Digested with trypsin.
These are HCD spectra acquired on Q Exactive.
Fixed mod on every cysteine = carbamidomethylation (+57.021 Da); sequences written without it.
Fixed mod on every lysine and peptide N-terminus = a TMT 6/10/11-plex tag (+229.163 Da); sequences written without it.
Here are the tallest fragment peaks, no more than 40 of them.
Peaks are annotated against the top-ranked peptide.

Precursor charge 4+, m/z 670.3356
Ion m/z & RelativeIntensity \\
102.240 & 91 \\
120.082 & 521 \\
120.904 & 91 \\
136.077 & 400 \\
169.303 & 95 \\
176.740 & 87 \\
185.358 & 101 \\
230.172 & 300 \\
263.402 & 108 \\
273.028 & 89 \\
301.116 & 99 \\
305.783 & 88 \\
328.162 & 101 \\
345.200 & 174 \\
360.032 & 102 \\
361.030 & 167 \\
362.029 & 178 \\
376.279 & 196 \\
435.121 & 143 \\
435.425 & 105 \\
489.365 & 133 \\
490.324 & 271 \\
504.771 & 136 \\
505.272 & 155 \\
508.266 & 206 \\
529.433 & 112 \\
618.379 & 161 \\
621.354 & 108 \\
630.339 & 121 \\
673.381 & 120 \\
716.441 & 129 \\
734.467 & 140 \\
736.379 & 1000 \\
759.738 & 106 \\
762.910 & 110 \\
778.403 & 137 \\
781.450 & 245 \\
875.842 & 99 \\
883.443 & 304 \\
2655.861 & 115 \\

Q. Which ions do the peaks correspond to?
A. {"y(1)": 376.28, "y(2)": 490.32, "y(3)": 618.38, "y(4)": 781.45, "b(1)": 345.20, "b(2)": 508.27, "b(3)": 621.35, "b(4)": 736.38, "b(5)": 883.44, "int. DQG": 301.12, "imm(F)": 120.08, "imm(Y)": 136.08, "cleaved tag": 230.17}

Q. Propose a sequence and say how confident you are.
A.
- DYLDFLDDEEDQGIYQNK	confident

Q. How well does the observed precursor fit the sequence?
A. The calculated m/z comes out at 670.3273, for an error of +12.4 ppm.

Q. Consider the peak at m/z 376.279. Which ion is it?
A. At m/z 376.279 the ion is y(1), which denotes the last residue (K), charge 1+.

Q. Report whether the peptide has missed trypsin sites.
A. The peptide contains none.